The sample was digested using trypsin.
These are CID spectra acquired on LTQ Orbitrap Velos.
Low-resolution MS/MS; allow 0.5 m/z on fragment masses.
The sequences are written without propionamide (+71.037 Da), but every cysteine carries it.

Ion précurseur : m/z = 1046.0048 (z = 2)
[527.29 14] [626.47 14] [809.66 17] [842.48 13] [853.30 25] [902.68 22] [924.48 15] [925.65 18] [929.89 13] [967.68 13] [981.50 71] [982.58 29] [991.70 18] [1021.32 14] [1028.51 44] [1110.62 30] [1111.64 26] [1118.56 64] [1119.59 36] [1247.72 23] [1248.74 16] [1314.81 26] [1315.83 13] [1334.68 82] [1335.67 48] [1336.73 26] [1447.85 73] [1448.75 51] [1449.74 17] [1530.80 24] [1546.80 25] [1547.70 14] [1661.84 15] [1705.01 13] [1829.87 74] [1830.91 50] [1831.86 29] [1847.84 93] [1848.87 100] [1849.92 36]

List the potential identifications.
  ASEVSAVLSEHGFSEMSVPK - firm

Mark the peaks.
b6-H2O 527.29
b7-H2O 626.47
y15 2+ 809.66
y16 2+ 853.30
y17 2+ 902.68
y8 924.48
y9 981.50
y9 isotope 982.58
b11 1110.62
b11 isotope 1111.64
y10 1118.56
y10 isotope 1119.59
y11 1247.72
y11 isotope 1248.74
b13 1314.81
b13 isotope 1315.83
y12 1334.68
y12 isotope 1335.67
y13 1447.85
y13 isotope 1448.75
b15 1530.80
y14 1546.80
y14 isotope 1547.70
b16 1661.84
y16 1705.01
b18-H2O 1829.87
b18-H2O isotope 1830.91
b18 1847.84
b18 isotope 1848.87

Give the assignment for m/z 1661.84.
Peak m/z 1661.84 -> b16: the first 16 residues (ASEVSAVLSEHGFSEM), charge 1+.